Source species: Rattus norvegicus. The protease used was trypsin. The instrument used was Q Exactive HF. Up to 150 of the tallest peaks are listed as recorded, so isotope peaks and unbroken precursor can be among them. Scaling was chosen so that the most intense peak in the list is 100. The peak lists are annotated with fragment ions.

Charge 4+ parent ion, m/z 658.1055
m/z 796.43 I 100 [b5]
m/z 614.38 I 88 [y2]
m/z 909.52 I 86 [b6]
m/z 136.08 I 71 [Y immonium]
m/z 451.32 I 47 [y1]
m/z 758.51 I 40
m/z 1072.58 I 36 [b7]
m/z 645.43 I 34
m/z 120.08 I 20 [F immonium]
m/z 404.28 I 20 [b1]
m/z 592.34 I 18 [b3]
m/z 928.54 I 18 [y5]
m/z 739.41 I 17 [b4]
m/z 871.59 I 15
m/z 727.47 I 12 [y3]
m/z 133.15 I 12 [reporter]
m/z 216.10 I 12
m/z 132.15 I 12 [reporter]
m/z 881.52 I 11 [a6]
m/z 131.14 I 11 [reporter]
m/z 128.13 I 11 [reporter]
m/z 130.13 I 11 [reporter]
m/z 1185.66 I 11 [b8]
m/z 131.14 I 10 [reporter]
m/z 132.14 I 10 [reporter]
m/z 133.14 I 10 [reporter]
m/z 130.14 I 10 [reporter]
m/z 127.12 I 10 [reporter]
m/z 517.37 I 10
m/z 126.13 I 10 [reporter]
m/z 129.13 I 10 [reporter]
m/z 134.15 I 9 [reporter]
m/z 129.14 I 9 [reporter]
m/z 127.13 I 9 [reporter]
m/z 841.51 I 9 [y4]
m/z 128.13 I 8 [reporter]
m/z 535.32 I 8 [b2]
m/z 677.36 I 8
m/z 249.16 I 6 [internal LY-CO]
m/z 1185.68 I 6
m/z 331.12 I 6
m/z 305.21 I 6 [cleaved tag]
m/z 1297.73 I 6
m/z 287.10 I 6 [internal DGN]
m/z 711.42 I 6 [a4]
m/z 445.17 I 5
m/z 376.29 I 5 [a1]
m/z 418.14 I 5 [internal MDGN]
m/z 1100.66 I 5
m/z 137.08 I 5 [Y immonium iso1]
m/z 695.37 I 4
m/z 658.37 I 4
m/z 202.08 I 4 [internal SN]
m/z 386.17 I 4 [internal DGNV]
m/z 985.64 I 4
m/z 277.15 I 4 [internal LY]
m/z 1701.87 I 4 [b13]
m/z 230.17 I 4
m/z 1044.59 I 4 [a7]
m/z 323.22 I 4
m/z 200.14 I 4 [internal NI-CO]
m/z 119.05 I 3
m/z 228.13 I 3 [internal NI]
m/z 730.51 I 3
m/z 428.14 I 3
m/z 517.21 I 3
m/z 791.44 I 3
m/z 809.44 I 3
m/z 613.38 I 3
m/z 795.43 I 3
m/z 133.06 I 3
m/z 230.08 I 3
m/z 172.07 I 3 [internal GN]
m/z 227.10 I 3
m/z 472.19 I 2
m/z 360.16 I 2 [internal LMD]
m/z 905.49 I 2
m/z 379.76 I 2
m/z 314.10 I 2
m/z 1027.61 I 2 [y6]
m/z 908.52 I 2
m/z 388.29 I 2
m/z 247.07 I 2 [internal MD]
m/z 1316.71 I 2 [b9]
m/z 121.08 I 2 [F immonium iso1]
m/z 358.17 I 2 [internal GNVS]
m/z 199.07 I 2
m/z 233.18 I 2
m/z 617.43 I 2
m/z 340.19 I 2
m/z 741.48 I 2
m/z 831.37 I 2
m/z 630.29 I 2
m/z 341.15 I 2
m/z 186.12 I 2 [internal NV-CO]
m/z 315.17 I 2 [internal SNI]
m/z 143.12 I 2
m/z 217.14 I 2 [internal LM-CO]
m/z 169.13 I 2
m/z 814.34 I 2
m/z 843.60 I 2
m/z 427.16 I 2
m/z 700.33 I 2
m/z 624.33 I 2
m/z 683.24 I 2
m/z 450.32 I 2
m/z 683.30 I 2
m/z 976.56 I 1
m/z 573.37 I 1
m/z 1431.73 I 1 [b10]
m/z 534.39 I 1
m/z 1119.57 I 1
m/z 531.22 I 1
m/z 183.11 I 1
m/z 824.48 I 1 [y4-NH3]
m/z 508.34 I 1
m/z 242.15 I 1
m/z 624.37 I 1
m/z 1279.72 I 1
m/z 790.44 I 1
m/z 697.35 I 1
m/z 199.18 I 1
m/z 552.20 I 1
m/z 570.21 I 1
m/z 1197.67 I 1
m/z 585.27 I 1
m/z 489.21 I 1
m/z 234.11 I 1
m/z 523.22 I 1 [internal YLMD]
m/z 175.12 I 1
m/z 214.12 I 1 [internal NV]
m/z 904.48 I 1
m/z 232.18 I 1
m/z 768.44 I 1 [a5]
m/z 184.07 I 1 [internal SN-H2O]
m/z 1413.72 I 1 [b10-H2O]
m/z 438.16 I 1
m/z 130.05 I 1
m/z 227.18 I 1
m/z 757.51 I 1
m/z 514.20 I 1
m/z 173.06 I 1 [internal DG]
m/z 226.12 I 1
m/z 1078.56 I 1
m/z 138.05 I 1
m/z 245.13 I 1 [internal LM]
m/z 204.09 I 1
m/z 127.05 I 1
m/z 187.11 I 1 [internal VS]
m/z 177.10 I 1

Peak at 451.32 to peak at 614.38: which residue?
The gap equals 163.06 and corresponds to tyrosine (Y), which has a residue mass of 163.06.

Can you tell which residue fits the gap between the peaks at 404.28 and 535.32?
Between the peaks lies a gap of 131.04, matching methionine (M), for which the residue mass is 131.04.

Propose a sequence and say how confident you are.
[TMTpro]-VMGFGLYLMDGNVSNIYK[TMTpro] [99%]

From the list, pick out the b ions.
b1, b2, b3, b4, b5, b6, b7, b8, b9, b10 and b13.

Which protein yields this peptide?
Cytoplasmic FMR1-interacting protein (Cyfip2, A0A0G2JT63), residues 266 to 283.

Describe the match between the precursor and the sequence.
We calculate m/z 658.1058, so the error is -0.5 ppm.

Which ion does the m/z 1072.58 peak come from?
For m/z 1072.58, the assignment is b7: the first 7 residues (VMGFGLY), charge 1+.